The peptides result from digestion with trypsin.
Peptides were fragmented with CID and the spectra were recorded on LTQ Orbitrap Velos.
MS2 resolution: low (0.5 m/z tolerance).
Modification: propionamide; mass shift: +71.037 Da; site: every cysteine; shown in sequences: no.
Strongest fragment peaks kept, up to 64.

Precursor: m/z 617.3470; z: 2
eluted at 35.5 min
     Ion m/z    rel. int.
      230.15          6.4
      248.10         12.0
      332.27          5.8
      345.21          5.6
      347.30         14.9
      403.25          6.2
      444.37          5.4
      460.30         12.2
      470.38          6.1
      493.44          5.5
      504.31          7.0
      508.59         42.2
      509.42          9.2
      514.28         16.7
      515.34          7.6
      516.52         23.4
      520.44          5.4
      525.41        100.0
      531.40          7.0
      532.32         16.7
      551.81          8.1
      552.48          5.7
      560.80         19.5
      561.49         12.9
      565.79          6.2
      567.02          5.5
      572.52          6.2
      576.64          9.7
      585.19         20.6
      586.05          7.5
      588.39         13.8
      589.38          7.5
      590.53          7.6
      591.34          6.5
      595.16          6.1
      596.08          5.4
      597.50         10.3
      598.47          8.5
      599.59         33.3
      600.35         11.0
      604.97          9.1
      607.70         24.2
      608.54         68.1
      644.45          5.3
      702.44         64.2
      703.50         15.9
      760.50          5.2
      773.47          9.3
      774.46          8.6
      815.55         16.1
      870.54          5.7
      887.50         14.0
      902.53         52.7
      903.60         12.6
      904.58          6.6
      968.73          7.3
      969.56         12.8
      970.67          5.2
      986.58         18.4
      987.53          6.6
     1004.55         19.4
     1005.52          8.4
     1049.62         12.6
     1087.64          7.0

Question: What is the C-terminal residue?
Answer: K (lysine).

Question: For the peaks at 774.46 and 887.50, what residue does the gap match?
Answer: The distance between the peaks is 113.04, which fits the residue mass of leucine or isoleucine (L/I), 113.08.

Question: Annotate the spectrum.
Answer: y2 +TK = 248.10, y3 +V = 347.30, y4 +I = 460.30, y5 +Q = 588.39, y6 +N = 702.44, y7 +L = 815.55, y8 +S = 902.53, y9 +M[Oxidation] = 1049.62, y9^2 = 525.41, y10^2 +A = 560.80, b3 +LAM[Oxidation] = 332.27, b5 +SL = 532.32, b7 +NQ = 774.46, b8 +I = 887.50, b9 +V = 986.58, b10 +T = 1087.64, y2-18 = 230.15, b5-18 = 514.28, b8-17 = 870.54, b9-17 = 969.56, a5 = 504.31, precursor-18^2 = 608.54, b5-18 M+1 = 515.34, y6 M+1 = 703.50, y8 M+1 = 903.60, b9-17 M+1 = 970.67, b9 M+1 = 987.53

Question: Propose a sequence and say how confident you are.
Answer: LAM[Oxidation]SLNQIVTK
Confidence: 0.99
Runners-up: none in contention